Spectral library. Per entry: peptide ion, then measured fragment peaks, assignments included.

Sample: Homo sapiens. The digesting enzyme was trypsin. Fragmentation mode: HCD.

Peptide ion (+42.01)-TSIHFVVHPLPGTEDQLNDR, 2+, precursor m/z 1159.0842
110.0715 17 imm(H)
175.1190 18 y1
257.1387 2 int. HF-CO
285.1334 6 int. HF
326.1718 2 b3-H2O
366.1924 3
376.1524 2
384.2018 5 int. HFV
445.2197 1
453.2465 5 a4
463.2285 2 b4-H2O
481.2408 55 b4
483.2740 8 int. HFVV
592.3290 1
600.3118 6 a5
610.2973 1 b5-H2O
620.3362 2
627.3201 5 y5-H2O
628.3090 66 b5
645.3314 32 y5
699.3815 5 a6
709.3670 4 b6-H2O
727.3762 63 b6
729.3757 2
760.3608 5 y6
798.4543 4 a7
808.4319 1 b7-H2O
826.4448 63 b7
918.9636 4 y16++
935.5101 12 a8
963.5037 33 b8
970.4135 2
987.4836 9 y17++
990.4738 1
1044.0454 1 y18++
1044.5276 2
1047.4760 1 y9
1060.5614 1 b9
1061.5795 2
1109.5671 5
1110.5842 2
1127.5103 2
1129.5653 2
1131.0314 17
1137.5675 2
1141.5590 3
1144.5231 33 y10
1145.5033 11
1150.0730 10 precursor-H2O++
1173.6317 13 b10
1180.5669 2
1257.6060 4 y11
1337.6448 2 y12-NH3
1354.6591 100 y12
1443.6274 1
1473.7013 2 y13-H2O
1474.7023 4 y13-NH3
1491.7164 48 y13
1590.7961 22 y14
1672.8337 9 b15
1689.8608 10 y15
1836.9410 6 y16
1837.9189 4
2143.0654 6 b19
Confidence in the match: confident

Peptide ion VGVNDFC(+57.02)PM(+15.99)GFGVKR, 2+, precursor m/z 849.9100
120.0817 37 imm(F)
129.1028 21 a2
133.0433 4 imm(C(cam))
136.0761 3
147.1129 4
156.0769 14
157.0980 16 b2
165.1026 4
169.0972 14
171.1493 16
175.1195 31 y1
199.1441 14
211.1449 11
214.1199 5
219.1497 14
228.1357 4
230.0780 17
244.1666 9
247.1449 9
256.1661 5 b3
271.1412 9 int. GVN
299.2083 5
303.2151 10 y2
325.1880 5
327.2046 11
329.1102 17
329.1476 9 int. VND
370.2101 4 b4
377.1477 14 int. NDF
386.1664 11 int. GVND
422.2459 4 y8-CH4SO++
428.1819 4
454.2435 3 y8++
459.3045 13 y4
467.2272 4 b5-H2O
468.2117 9 b5-NH3
485.2379 5 b5
628.3831 21
663.3959 16 y6
693.2761 3
742.3894 4
746.4315 9 y7-CH4SO
810.4224 4 y7
816.4163 4
817.9145 9 precursor-CH4SO++
826.4593 3
843.4857 100 y8-CH4SO
907.4839 44 y8
926.5458 11
986.4888 4
1003.5170 46 y9-CH4SO
1067.5283 16 y9
1068.5184 11
1089.6215 4
1150.5764 24
1204.6337 8
1214.5779 4 y10
1215.6019 4
1265.6156 14 y11-CH4SO
1305.6854 4
1329.5964 5 y11
1379.6569 11 y12-CH4SO
1380.6232 8
1444.6737 3
Confidence in the match: confident

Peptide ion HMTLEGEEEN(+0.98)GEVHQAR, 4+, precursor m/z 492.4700
102.0551 100 imm(E)
110.0713 40 imm(H)
120.0806 53
129.1020 41
130.0495 15
130.0648 8
130.0860 14
136.0753 78
137.1161 48
145.0597 6
147.1123 28
155.1265 14
159.0766 13
159.0915 19
173.1280 12
175.1188 21 y1
187.0705 33
187.1071 6
195.0762 8
201.1225 13
213.0856 13
219.1487 15
231.0967 12
237.1348 14
241.0806 17
269.1054 23 b2
275.2068 26
290.1451 23
304.0472 15
305.6729 12 y5++
314.1682 32
336.8033 11
370.1530 15 b3
374.2151 23 y3
378.0823 7
398.7044 35 y7++
413.1404 6
434.6761 6
456.2181 63 y8++
476.2137 13
482.7297 38
483.2281 76
483.7191 28
487.2468 26
487.4966 18
511.2729 41 y4
511.7370 35 y9-H2O++
520.7350 8 y9++
567.2526 15
572.2709 7
575.2446 11
576.2571 33 y10-H2O++
585.2510 15
610.3413 8 y5
612.2782 26 b5
615.7507 21
623.2700 7
669.2993 17 b6
690.2458 6
732.3300 7
739.3724 17
798.3402 18 b7
911.4254 15 y8
956.3923 7
Confidence in the match: confident